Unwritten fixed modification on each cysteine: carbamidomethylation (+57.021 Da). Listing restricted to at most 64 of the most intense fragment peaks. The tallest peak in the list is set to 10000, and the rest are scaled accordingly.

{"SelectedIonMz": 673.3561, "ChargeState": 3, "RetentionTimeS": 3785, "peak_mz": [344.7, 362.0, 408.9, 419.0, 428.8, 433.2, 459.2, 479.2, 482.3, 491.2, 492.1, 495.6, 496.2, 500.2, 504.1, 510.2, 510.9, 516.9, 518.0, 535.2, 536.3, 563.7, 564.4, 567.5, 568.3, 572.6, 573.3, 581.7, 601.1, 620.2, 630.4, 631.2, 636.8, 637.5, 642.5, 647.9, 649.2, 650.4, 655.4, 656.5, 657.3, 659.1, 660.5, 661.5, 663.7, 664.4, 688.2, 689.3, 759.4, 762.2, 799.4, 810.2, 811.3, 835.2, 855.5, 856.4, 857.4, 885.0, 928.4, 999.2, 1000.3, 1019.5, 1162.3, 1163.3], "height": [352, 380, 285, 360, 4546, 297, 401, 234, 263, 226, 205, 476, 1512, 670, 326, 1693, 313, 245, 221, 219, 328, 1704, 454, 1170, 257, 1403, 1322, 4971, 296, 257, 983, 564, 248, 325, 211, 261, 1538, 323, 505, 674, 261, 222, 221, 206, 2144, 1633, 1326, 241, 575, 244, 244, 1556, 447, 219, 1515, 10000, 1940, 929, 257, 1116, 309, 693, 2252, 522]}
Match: SNCK[Label:13C(6)]PSTFAYPAPLEVPK[Label:13C(6)] (prob. 0.99)
Monoisotopic mass: 2017.0382 Da | Bonds covered: 8 of 17 | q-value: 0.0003 | Taxon: Mus musculus | Observed mass: 2017.046 Da
Fragment ions: 362.0 -> b3; 428.8 -> y8^2; 496.2 -> b4; 500.2 -> b9^2; 510.2 -> y9^2; 572.6 -> b10-H2O^2; 581.7 -> b10^2; 630.4 -> b11^2; 688.2 -> y6; 689.3 -> y6 M+1; 759.4 -> y7; 856.4 -> y8; 857.4 -> y8 M+1; 885.0 -> b16^2; 928.4 -> b8; 999.2 -> b9; 1000.3 -> b9 M+1; 1019.5 -> y9; 1162.3 -> b10; 1163.3 -> b10 M+1

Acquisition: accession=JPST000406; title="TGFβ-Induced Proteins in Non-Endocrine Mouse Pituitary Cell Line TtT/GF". Organism(s): Mus musculus. Experimental condition: strain: TtT/GF; material: cultured cells; silac mix: vehicle (light) and SB431542 TGFβ receptor I inhibitor (heavy); fraction: fraction 20. Proteins were digested with trypsin. Instrument for these spectra: LTQ Orbitrap. Low-resolution MS/MS; allow 0.5 m/z on fragment masses.